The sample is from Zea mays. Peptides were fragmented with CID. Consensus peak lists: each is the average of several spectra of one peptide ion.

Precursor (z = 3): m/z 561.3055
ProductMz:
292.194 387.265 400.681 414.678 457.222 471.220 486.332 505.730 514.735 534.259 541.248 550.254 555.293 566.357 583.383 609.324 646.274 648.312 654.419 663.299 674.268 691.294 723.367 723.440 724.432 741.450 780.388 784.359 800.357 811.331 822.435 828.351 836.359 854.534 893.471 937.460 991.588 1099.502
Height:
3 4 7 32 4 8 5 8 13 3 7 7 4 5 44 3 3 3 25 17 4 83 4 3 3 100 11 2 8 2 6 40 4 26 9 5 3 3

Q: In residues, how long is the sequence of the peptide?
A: Length: 14 residues.

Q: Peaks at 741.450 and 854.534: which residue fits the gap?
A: Taking the difference yields 113.084, in agreement with leucine or isoleucine (L/I), residue mass 113.084.

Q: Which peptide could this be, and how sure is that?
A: REEFEHISAPVLVR
Confidence: secure, 99%

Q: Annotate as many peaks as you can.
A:
387.265  y3
486.332  y4
583.383  y5
292.194  y5²⁺
654.419  y6
741.450  y7
854.534  y8
991.588  y9
691.294  b5
828.351  b6
414.678  b6²⁺
471.220  b7²⁺
514.735  b8²⁺
1099.502  b9
550.254  b9²⁺
648.312  b11²⁺
566.357  y5-NH3
723.440  y7-H2O
674.268  b5-NH3
811.331  b6-NH3
505.730  b8-H2O²⁺
541.248  b9-H2O²⁺
663.299  a5
800.357  a6
555.293  prec-H2O³⁺

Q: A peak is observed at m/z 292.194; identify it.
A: m/z 292.194 represents y5²⁺, namely the last 5 residues (PVLVR), charge 2+.